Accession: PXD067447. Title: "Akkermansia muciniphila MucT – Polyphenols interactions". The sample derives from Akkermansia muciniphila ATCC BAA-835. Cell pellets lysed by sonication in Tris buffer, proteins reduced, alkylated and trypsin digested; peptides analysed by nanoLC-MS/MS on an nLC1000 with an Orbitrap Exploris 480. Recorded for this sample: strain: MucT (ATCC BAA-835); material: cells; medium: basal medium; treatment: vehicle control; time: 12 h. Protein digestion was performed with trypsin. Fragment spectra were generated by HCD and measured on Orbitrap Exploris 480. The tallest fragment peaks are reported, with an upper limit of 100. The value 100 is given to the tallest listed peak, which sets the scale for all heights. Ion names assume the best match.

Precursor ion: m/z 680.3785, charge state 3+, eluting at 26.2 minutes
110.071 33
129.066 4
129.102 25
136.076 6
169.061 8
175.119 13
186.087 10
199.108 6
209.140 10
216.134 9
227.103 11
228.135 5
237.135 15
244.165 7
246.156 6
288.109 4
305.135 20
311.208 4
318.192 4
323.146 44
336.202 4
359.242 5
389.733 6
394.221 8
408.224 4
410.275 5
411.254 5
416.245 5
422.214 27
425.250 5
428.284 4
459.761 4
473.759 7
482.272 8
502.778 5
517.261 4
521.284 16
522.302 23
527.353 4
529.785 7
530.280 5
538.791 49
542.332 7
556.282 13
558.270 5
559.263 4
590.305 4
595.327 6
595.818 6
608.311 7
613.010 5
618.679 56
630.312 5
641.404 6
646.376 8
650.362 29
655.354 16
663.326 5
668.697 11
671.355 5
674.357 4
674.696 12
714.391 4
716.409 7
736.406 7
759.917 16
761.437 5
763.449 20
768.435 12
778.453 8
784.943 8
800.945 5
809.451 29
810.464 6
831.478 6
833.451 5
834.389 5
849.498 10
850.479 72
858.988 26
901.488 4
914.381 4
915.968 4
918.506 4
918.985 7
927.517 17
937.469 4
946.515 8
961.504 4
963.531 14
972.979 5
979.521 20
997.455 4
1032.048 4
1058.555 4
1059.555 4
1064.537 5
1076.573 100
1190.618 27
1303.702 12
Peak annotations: immonium H at 110.071 | immonium Y at 136.076 | b2-NH3 at 169.061 | y1 at 175.119 | b2 at 186.087 | int(PE-CO) at 199.108 | int(HV-CO) at 209.140 | int(SK) at 216.134 | int(PE) at 227.103 | int(LN) at 228.135 | int(HV) at 237.135 | y2 at 246.156 | b3-H2O at 305.135 | b3 at 323.146 | int(HVV) at 336.202 | y3 at 359.242 | a4 at 394.221 | b8-H2O++ at 416.245 | b4 at 422.214 | b8++ at 425.250 | int(VSKL) at 428.284 | b9-NH3++ at 473.759 | b9++ at 482.272 | b5 at 521.284 | y4 at 522.302 | y9-H2O++ at 529.785 | y9-NH3++ at 530.280 | y9++ at 538.791 | b6-H2O at 590.305 | y10++ at 595.818 | b6 at 608.311 | y16+++ at 618.679 | y5 at 650.362 | parent-NH3+++ at 674.696 | b7 at 736.406 | y13++ at 759.917 | y6 at 763.449 | y14-NH3++ at 800.945 | y14++ at 809.451 | b8-H2O at 831.478 | y7-NH3 at 833.451 | b8 at 849.498 | y7 at 850.479 | y15++ at 858.988 | y16-H2O++ at 918.506 | y16++ at 927.517 | b9-NH3 at 946.515 | y8-H2O at 961.504 | b9 at 963.531 | y8 at 979.521 | y9-H2O at 1058.555 | y9-NH3 at 1059.555 | y9 at 1076.573 | y10 at 1190.618 | y11 at 1303.702
Proposed peptide: GQHVVSKLNPESLQYLAR, 90%
Molecular formula: C90H147N27O27
Monoisotopic mass: 2038.0960 Da
Mass error: +8.7 ppm
Explained intensity: 76%
Bond coverage: 16 of 17
Protein match: von Willebrand factor type A (Amuc_1777, B2UMN9)
Residues: 249-266
Species: Akkermansia muciniphila
Stretches of unproven order: G1-Q2
Likely also present: RGDNLVIIADGKNKILYTTDGSEPK (4+), giving y2 at 244.165 | y5 at 517.261 | b5 at 556.282 | b6 at 655.354 | b7 at 768.435 | y8 at 834.389